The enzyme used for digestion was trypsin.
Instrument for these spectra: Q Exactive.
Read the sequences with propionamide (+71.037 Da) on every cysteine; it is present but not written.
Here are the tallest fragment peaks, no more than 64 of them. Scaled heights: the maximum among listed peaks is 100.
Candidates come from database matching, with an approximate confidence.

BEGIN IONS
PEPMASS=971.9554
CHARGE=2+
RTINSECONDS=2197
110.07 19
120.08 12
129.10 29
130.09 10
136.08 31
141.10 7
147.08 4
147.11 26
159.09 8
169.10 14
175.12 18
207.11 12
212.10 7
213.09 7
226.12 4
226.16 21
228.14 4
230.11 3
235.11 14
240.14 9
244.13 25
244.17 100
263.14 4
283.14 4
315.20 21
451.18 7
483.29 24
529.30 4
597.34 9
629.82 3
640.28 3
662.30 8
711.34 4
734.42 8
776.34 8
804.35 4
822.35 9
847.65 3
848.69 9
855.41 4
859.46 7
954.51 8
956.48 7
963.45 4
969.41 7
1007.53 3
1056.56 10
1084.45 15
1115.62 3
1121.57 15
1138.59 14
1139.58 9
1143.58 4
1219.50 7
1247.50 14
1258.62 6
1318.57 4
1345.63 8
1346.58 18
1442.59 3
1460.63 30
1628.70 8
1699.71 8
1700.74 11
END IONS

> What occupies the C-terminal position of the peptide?
Lysine, symbol K.

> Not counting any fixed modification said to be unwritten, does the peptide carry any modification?
Negative.

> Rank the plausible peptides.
{"YATDFSHFDYVNPAAPK": "99%"}

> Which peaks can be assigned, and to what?
110.07 = H immonium; 120.08 = F immonium; 129.10 = y1-18; 130.09 = y1-17; 136.08 = Y immonium; 141.10 = PA-28 internal; 147.11 = y1; 169.10 = PA internal; 207.11 = a2; 212.10 = NP internal; 226.16 = y2-18; 235.11 = b2; 240.14 = PAA internal; 244.17 = y2; 263.14 = YV internal; 283.14 = NPA internal; 315.20 = y3; 451.18 = b4; 483.29 = y5; 597.34 = y6; 629.82 = y11^2; 822.35 = b7; 859.46 = y8; 956.48 = y9-18; 963.45 = p-17^2; 969.41 = b8; 1084.45 = b9; 1121.57 = y10; 1219.50 = a10; 1247.50 = b10; 1258.62 = y11; 1318.57 = a11; 1345.63 = y12; 1346.58 = b11; 1442.59 = b12-18; 1460.63 = b12; 1628.70 = b14; 1699.71 = b15

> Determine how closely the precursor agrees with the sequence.
The calculated value is m/z 971.9521, and the resulting error is +3.4 ppm.

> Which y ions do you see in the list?
y1, y2, y3, y5, y6, y8, y10, y11 and y12.

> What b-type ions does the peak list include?
b2, b4, b7, b8, b9, b10, b11, b12, b14 and b15.